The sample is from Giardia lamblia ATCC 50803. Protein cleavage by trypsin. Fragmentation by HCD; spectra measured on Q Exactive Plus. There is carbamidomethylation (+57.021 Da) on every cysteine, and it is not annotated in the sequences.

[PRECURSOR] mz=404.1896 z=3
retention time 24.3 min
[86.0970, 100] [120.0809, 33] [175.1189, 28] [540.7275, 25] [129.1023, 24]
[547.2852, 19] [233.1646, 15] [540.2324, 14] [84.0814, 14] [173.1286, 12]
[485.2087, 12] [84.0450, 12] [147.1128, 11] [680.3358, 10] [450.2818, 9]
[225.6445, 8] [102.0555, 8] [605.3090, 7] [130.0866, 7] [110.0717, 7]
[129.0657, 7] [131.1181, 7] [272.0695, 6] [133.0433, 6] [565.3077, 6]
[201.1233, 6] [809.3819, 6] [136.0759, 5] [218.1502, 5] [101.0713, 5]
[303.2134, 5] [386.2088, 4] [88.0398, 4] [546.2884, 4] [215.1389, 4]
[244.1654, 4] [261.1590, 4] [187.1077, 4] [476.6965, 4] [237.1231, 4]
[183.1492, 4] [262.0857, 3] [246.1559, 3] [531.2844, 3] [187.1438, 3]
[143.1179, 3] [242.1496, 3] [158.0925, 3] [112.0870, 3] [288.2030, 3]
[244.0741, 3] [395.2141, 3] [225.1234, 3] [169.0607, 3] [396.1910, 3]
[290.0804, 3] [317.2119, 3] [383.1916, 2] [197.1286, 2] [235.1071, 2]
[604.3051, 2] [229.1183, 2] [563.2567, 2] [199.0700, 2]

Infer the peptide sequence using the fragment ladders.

The precursor ion at m/z 404.1896 carries charge 3+, so its neutral mass is 1209.547 Da.

Reading the y ions from the C-terminus, with water plus a proton (19.018) as the start:
y1 175.1189: +156.1011 = R
y2 303.2134: +128.0945 = K
y3 450.2818: +147.0684 = F
y4 565.3077: +115.0259 = D
y5 680.3358: +115.0281 = D
y6 809.3819: +129.0461 = E
What is left from the last y ion to MH+: 401.17 = a gap of unknown composition

So far the sequence reads [401.17]EDDFKR, with masses in place of the unread parts.

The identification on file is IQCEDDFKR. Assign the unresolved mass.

IQC[Carbamidomethyl] accounts for the 401.17 gap (calc. 401.173).
Total: 1209.545 Da calculated, 1209.547 Da from the precursor.

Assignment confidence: high
Peaks accounted for: y1 at 175.1189; y2 at 303.2134; y3 at 450.2818; y3^2+ at 225.6445; y4 at 565.3077; y5 at 680.3358; y6 at 809.3819; y7^2+ at 485.2087; b2 at 242.1496; y1-NH3 at 158.0925; y6-H2O^2+ at 396.1910; y7-NH3^2+ at 476.6965; y8-H2O^2+ at 540.2324; y8-NH3^2+ at 540.7275; b2-NH3 at 225.1234; int. CE-CO at 262.0857; int. CE-H2O at 272.0695; int. CE at 290.0804; immonium E-H2O at 84.0450; immonium K-NH3 at 84.0814; immonium L/I at 86.0970; immonium D at 88.0398; immonium Q at 101.0713; immonium E at 102.0555; immonium R-NH3 at 112.0870; immonium F at 120.0809; immonium C(cam) at 133.0433